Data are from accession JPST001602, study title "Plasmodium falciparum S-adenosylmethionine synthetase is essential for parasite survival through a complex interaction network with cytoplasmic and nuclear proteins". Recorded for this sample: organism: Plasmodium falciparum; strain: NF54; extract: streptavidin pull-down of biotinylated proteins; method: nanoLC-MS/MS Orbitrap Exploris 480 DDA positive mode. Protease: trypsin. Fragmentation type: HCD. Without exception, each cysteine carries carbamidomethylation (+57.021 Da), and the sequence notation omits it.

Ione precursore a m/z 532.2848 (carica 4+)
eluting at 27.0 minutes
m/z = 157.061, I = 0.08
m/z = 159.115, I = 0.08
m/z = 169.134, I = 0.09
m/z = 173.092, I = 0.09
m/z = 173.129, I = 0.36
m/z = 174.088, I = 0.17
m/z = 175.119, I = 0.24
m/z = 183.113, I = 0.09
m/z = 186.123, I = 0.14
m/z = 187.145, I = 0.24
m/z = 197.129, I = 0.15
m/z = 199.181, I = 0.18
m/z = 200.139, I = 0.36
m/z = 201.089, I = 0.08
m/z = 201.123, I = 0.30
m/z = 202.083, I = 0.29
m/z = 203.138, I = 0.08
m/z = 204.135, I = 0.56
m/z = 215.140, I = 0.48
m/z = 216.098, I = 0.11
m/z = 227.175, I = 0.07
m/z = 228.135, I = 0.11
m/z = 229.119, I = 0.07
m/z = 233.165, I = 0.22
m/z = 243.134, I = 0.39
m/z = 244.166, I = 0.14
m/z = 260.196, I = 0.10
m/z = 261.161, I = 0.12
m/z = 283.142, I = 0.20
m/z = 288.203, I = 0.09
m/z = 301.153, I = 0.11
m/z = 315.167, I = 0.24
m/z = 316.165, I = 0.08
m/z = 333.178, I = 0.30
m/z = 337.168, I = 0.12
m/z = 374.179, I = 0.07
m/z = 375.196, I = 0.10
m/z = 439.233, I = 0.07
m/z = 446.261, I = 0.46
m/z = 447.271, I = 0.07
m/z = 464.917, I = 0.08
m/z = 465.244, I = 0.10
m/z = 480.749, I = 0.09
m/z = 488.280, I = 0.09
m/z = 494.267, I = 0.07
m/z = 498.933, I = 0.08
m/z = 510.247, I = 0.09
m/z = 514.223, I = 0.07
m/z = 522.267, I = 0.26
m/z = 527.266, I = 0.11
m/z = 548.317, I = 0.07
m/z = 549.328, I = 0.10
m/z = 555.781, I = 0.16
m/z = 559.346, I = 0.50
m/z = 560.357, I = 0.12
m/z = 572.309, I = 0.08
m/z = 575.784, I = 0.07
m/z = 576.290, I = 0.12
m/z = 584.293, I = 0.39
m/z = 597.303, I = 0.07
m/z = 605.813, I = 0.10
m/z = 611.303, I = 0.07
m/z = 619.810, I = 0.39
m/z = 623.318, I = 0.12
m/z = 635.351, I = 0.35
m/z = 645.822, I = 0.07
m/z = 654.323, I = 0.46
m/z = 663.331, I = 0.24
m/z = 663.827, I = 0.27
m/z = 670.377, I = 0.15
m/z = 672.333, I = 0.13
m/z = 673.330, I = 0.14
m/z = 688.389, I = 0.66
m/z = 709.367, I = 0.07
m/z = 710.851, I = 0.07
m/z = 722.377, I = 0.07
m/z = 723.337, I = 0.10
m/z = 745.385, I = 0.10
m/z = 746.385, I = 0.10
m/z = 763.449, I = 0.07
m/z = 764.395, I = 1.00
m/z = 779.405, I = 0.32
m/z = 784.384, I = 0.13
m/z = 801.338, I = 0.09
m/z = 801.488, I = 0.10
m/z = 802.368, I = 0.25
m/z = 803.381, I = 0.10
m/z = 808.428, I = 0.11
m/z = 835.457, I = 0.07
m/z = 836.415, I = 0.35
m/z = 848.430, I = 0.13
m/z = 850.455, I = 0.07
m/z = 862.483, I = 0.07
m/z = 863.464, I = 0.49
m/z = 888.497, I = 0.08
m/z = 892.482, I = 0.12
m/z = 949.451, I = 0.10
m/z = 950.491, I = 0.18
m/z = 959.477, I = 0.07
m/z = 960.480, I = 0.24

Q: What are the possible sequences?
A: KNEISHVSTGGGASLELLEGK
Match confidence: 99%
Runners-up: none

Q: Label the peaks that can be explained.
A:
- 186.12: y(2)-H2O
- 204.14: y(2)
- 216.10: internal-TGG
- 315.17: y(3)-H2O
- 333.18: y(3)
- 439.23: b(8)-H2O++
- 446.26: y(4)
- 527.27: b(10)++
- 555.78: b(11)++
- 559.35: y(5)
- 572.31: b(5)
- 575.78: b(12)-NH3++
- 584.29: b(12)++
- 611.30: b(13)-NH3++
- 619.81: b(13)++
- 654.32: b(14)-H2O++
- 663.33: b(14)++
- 663.83: b(14)++ 13C
- 670.38: y(6)-H2O
- 688.39: y(6)
- 709.37: b(6)
- 784.38: b(16)++
- 808.43: b(7)
- 888.50: y(8)
Probably mixed in: ISNIFINNK, 2+, precursor 531.80. Ions: b(2) 201.12, y(3) 375.20, y(4) 488.28, y(5) 635.35, y(7) 862.48